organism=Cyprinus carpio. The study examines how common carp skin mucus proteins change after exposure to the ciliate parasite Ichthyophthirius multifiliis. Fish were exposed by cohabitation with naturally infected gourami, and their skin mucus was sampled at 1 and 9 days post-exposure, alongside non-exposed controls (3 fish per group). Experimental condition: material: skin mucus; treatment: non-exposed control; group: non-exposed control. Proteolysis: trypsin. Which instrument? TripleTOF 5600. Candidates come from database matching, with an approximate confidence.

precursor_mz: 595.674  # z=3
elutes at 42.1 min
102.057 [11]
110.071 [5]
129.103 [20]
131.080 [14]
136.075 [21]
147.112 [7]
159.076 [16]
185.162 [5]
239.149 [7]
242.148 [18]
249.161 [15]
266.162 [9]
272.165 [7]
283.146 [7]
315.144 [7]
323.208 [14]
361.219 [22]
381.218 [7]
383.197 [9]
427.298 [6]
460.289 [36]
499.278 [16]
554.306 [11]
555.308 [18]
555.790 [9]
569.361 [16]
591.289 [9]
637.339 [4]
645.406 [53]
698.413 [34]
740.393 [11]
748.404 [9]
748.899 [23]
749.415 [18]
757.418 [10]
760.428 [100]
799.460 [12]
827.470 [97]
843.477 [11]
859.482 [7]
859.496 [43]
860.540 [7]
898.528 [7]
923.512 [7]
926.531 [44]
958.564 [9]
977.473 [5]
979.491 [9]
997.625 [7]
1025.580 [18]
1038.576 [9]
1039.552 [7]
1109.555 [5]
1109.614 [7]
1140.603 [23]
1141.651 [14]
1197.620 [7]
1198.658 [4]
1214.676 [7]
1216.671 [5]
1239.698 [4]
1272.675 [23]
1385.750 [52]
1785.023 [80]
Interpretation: VRTVIEEVVDGKVVSR
Conf.: fairly confident
Chemical formula: C77H137N23O25
Intensity explained: 53%
Bonds covered: 9 of 15
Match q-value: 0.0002
Peak assignments:
102.057 [11] (n/a)
110.071 [5] (n/a)
129.103 [20] (n/a)
131.080 [14] (n/a)
136.075 [21] (n/a)
147.112 [7] (n/a)
159.076 [16] (n/a)
185.162 [5] (n/a)
239.149 [7] (b2-NH3)
242.148 [18] (n/a)
249.161 [15] (n/a)
266.162 [9] (n/a)
272.165 [7] (n/a)
283.146 [7] (n/a)
315.144 [7] (n/a)
323.208 [14] (y6(2+))
361.219 [22] (y3)
381.218 [7] (n/a)
383.197 [9] (n/a)
427.298 [6] (n/a)
460.289 [36] (y4)
499.278 [16] (n/a)
554.306 [11] (n/a)
555.308 [18] (n/a)
555.790 [9] (n/a)
569.361 [16] (n/a)
591.289 [9] (n/a)
637.339 [4] (n/a)
645.406 [53] (y6)
698.413 [34] (b6)
740.393 [11] (n/a)
748.404 [9] (n/a)
748.899 [23] (n/a)
749.415 [18] (n/a)
757.418 [10] (n/a)
760.428 [100] (y7)
799.460 [12] (a7)
827.470 [97] (b7)
843.477 [11] (y15(2+))
859.482 [7] (n/a)
859.496 [43] (y8)
860.540 [7] (n/a)
898.528 [7] (a8)
923.512 [7] (n/a)
926.531 [44] (b8)
958.564 [9] (y9)
977.473 [5] (n/a)
979.491 [9] (n/a)
997.625 [7] (n/a)
1025.580 [18] (b9)
1038.576 [9] (n/a)
1039.552 [7] (n/a)
1109.555 [5] (n/a)
1109.614 [7] (n/a)
1140.603 [23] (n/a)
1141.651 [14] (n/a)
1197.620 [7] (n/a)
1198.658 [4] (y11-H2O)
1214.676 [7] (n/a)
1216.671 [5] (y11)
1239.698 [4] (n/a)
1272.675 [23] (n/a)
1385.750 [52] (n/a)
1785.023 [80] (precursor)